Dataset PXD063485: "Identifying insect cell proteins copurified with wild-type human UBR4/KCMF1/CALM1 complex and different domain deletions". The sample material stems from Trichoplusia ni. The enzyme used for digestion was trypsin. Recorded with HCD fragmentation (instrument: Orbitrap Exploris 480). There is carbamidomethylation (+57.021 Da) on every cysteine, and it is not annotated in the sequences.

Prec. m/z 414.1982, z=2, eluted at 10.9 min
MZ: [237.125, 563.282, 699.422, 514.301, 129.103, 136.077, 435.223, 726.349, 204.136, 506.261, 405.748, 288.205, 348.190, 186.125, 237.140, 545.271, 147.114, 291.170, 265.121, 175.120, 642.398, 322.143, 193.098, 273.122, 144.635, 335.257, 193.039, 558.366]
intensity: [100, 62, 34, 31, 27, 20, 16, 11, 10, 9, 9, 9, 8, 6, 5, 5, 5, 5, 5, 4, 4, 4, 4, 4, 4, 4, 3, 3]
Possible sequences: {"TYGASGSGK": "very strong, 99%"}
Elemental formula: C34H54N10O14 | Cleavages seen: 8 of 8 | Order not shown by the fragments: none
Peak assignments: 147.114 y1, 204.136 y2, 291.170 y3, 348.190 y4, 435.223 y5, 506.261 y6, 563.282 y7, 726.349 y8, 265.121 b2, 322.143 b3, 129.103 y1-H2O, 186.125 y2-H2O, 545.271 y7-H2O, 237.125 a2, 273.122 int. GASG, 136.077 imm. Y